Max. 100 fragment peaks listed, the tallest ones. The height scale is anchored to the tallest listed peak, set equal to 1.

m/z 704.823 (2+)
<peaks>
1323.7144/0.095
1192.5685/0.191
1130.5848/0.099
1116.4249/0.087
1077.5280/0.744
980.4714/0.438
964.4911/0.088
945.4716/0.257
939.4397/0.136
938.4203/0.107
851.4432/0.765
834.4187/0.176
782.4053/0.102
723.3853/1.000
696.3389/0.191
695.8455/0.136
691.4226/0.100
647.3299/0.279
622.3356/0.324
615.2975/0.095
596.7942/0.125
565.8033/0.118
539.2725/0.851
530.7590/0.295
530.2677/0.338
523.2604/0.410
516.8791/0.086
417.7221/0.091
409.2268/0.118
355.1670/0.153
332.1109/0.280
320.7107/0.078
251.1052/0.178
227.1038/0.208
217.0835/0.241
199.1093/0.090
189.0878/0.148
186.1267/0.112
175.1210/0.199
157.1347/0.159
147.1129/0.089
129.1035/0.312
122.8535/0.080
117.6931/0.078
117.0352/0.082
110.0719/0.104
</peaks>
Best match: TDDPEQTVNYAR
ID confidence: almost certain
Mods: none; Molecular formula: C58H89N17O24; Calculated monoisotopic mass: 1407.6266 Da; Explained intensity: 68%; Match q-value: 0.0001; Protein match: 7,8-dihydroneopterin aldolase (SAMN02745219_01053, A0A1M6DYI6); Residues: 44-55; Measured neutral mass: 1407.631 Da
Marked peaks: y1 (175.1210); a2 (189.0878); internal PE-CO (199.1093); b2 (217.0835); internal PE (227.1038); b3 (332.1109); internal PEQ (355.1670); y3 (409.2268); y4 (523.2604); y9-H2O 2+ (530.2677); y9-NH3 2+ (530.7590); y9 2+ (539.2725); y10 2+ (596.7942); y5 (622.3356); y6 (723.3853); y7-NH3 (834.4187); y7 (851.4432); y8 (980.4714); y9 (1077.5280); y10 (1192.5685)

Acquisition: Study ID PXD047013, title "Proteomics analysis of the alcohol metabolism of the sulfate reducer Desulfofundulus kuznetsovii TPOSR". Sample: Desulfofundulus sp. TPOSR. Experimental condition: strain: TPOSR (DSM 110707); genome: GCF_011393055.1; material: cells; treatment: lactate (20 mM) as electron donor; time: mid-exponential phase. Proteolysis was carried out with trypsin. The instrument was Orbitrap Exploris 480, and the fragmentation method was HCD.